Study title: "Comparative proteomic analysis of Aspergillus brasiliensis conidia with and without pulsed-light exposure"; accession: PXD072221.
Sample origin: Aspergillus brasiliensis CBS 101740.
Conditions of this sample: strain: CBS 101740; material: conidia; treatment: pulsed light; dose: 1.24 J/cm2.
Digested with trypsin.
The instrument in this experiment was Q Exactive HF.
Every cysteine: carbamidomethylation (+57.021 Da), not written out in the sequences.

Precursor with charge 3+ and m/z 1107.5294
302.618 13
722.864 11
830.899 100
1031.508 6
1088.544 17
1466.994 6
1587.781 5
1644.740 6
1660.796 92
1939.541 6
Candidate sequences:
- [+42.0106]-MTVAAPPVAPVHENGM[+15.9949]NGGAPGHHVNTM[+15.9949]SLPR - 0.25
- [+42.0106]-M[+15.9949]TVAAPPVAPVHENGMNGGAPGHHVNTM[+15.9949]SLPR - 0.20
- [+42.0106]-M[+15.9949]TVAAPPVAPVHENGM[+15.9949]NGGAPGHHVNTMSLPR - 0.10
Measured neutral mass: 3319.566 Da
Interpreted peaks (top candidate):
b16 2+: 830.899
b16: 1660.796